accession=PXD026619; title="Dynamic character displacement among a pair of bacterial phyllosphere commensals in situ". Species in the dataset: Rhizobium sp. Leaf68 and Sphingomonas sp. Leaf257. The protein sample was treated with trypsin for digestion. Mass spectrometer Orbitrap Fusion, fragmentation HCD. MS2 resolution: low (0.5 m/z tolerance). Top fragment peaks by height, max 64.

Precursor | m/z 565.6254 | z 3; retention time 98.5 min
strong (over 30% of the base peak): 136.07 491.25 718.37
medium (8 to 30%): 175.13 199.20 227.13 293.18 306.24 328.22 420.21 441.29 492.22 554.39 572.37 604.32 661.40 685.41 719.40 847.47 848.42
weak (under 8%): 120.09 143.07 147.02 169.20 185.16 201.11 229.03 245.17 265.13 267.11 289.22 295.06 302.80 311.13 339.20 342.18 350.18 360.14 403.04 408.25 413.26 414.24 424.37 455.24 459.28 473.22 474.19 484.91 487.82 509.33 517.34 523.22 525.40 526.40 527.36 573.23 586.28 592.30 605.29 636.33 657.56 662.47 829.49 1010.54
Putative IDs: {"LIVDLMYEGGIANMR": "confident"}
Modifications: none
Calculated monoisotopic mass: 1693.8531 Da
Precursor error: +0.7 ppm
Backbone bonds with an ion: 12 of 14
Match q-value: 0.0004
Precursor neutral mass: 1693.854 Da
Labelled peaks:
175.13 → y(1)+
306.24 → y(2)+
420.21 → y(3)+
491.25 → y(4)+
604.32 → y(5)+
661.40 → y(6)+
718.37 → y(7)+
847.47 → y(8)+
1010.54 → y(9)+
227.13 → b(2)+
441.29 → b(4)+
554.39 → b(5)+
473.22 → y(4)-H2O+
586.28 → y(5)-H2O+
199.20 → a(2)+
526.40 → a(5)+
685.41 → b(6)+ or y(12)++
136.07 → Imm-Y
492.22 → y(4)+ 13C
605.29 → y(5)+ 13C
662.47 → y(6)+ 13C
719.40 → y(7)+ 13C